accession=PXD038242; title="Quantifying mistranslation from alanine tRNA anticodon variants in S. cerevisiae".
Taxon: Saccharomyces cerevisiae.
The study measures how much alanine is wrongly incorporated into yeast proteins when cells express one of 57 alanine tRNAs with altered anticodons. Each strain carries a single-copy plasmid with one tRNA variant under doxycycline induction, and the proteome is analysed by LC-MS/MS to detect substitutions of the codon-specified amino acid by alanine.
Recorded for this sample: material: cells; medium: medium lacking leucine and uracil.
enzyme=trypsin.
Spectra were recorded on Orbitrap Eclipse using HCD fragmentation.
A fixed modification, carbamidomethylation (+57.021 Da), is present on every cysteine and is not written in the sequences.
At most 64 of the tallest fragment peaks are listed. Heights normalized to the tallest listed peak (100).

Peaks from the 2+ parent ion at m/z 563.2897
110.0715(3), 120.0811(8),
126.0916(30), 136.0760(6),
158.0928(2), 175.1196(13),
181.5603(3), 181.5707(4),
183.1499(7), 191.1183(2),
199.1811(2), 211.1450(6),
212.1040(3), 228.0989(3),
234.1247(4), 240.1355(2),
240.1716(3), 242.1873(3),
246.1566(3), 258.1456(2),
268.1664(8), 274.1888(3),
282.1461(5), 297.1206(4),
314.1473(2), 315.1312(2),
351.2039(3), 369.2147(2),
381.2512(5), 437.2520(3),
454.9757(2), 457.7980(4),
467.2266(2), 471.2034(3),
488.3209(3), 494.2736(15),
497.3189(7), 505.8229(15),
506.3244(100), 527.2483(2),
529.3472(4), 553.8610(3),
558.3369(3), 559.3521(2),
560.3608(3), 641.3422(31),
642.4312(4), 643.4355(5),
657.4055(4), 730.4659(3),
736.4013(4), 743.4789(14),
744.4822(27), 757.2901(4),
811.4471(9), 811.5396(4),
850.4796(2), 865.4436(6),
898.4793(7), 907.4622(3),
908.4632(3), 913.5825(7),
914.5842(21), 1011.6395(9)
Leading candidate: [+42.0106]-ANSK[+42.0106]FGYVR (prob. 99%)
Mods: acetylation on the N-terminus and acetylation on K4; Explained intensity: 29%; Bond coverage: 7 of 8; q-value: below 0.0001; Protein match: tRNA(His) guanylyltransferase (THG1, P53215); Taxon: Saccharomyces cerevisiae; Observed mass: 1124.565 Da; Residues the ladder does not order: A1-N2
Peak assignments:
110.0715(3) <?>, 120.0811(8) <Imm-F>,
126.0916(30) <Imm-K(ac)-NH3>, 136.0760(6) <Imm-Y>,
158.0928(2) <y(1)-NH3>, 175.1196(13) <y(1)>,
181.5603(3) <?>, 181.5707(4) <?>,
183.1499(7) <?>, 191.1183(2) <?>,
199.1811(2) <?>, 211.1450(6) <?>,
212.1040(3) <?>, 228.0989(3) <b(2)>,
234.1247(4) <?>, 240.1355(2) <?>,
240.1716(3) <?>, 242.1873(3) <?>,
246.1566(3) <?>, 258.1456(2) <?>,
268.1664(8) <?>, 274.1888(3) <y(2)>,
282.1461(5) <?>, 297.1206(4) <b(3)-H2O>,
314.1473(2) <?>, 315.1312(2) <b(3)>,
351.2039(3) <?>, 369.2147(2) <?>,
381.2512(5) <?>, 437.2520(3) <y(3)>,
454.9757(2) <?>, 457.7980(4) <?>,
467.2266(2) <b(4)-H2O>, 471.2034(3) <?>,
488.3209(3) <?>, 494.2736(15) <y(4)>,
497.3189(7) <?>, 505.8229(15) <?>,
506.3244(100) <?>, 527.2483(2) <?>,
529.3472(4) <?>, 553.8610(3) <?>,
558.3369(3) <?>, 559.3521(2) <?>,
560.3608(3) <?>, 641.3422(31) <y(5)>,
642.4312(4) <?>, 643.4355(5) <?>,
657.4055(4) <?>, 730.4659(3) <?>,
736.4013(4) <?>, 743.4789(14) <?>,
744.4822(27) <?>, 757.2901(4) <?>,
811.4471(9) <y(6)>, 811.5396(4) <?>,
850.4796(2) <?>, 865.4436(6) <?>,
898.4793(7) <y(7)>, 907.4622(3) <?>,
908.4632(3) <?>, 913.5825(7) <?>,
914.5842(21) <?>, 1011.6395(9) <?>